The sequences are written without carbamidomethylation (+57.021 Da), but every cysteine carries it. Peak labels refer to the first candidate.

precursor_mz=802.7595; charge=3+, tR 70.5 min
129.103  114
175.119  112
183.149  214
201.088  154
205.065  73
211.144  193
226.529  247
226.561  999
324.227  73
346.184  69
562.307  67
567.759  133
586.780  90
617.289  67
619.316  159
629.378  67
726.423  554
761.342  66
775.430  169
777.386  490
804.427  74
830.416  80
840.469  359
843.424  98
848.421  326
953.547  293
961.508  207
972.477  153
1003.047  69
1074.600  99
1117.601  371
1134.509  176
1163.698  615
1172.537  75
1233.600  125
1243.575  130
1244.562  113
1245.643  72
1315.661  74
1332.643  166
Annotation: y1 +R at 175.119; y3 +GN at 346.184; y6 +GLI at 629.378; y7 +P at 726.423; y8 +N at 840.469; y9 +I at 953.547; y11 +PI at 1163.698; b7 at 843.424; b8 +E at 972.477; b10 +AE at 1172.537; b10++ at 586.780; b11 +A at 1243.575; int PII at 324.227
Candidates:
1. DTQKEQLEAEAPIINPGLIGNR (prob. 0.90)
Elemental formula: C103H172N30O36
Calculated mass: 2405.2551 Da
Precursor mass error: +0.7 ppm
Explained intensity: 35%
Protein: Clathrin heavy chain (FOMPIDRAFT_98027, S8FRR9)
Observed mass: 2405.257 Da
Another precursor seems to contribute: KTLNDNGFEDVVIIAGTGAQSTR (3+), giving y6 at 619.316; y8 at 777.386; y9 at 848.421; y10 at 961.508; b10 at 1134.509; b12 at 1332.643

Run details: Species sampled: Fomitopsis pinicola. The digest was prepared with trypsin. MS used: Orbitrap Exploris 480.